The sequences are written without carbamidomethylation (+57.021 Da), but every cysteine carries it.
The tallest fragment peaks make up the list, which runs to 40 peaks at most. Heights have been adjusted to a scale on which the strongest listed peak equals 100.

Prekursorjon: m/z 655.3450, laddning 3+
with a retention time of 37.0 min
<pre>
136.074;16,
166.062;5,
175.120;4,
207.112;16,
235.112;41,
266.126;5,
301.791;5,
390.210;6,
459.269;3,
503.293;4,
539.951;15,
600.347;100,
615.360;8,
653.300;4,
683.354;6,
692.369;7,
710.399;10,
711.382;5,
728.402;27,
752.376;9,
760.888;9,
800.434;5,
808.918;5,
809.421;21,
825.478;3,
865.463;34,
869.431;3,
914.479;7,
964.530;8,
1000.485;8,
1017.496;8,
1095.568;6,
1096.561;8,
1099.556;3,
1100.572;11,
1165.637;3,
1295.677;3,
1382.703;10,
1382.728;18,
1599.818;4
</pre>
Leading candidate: YALPHSTVMVHQPLGGTR (prob. 99%)
PTMs: none
Formula: C87H138N26O24S
Explained intensity: 63%
Backbone bonds with an ion: 11 of 17
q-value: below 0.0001
Precursor neutral mass: 1963.013 Da
Order not fixed by the main ion series: Y1-L3, P4-H5, T7-V8, G15-T17
Labelled peaks: {"immonium Y": 136.074, "y1": 175.120, "a2": 207.112, "internal HQ": 266.126, "y4": 390.210, "y5": 503.293, "y6": 600.347, "y13-NH3++": 683.354, "y7-H2O": 710.399, "y7-NH3": 711.382, "y7": 728.402, "b7-H2O": 752.376, "y15++": 808.918, "y8": 865.463, "y9": 964.530, "b9": 1000.485, "y10": 1095.568, "b10": 1099.556, "y12": 1295.677, "y13": 1382.728, "y15-NH3": 1599.818}

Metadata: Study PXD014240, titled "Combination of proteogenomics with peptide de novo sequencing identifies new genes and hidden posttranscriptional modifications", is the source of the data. Species: Sordaria macrospora. Recorded for this sample: strain: R19027 (wild type); genotype: wild type; genome: PRJNA391581; material: mycelium; time: 7 days; medium: BMM liquid medium; method: trypsin digestion, pH 8. The proteins had been digested by trypsin.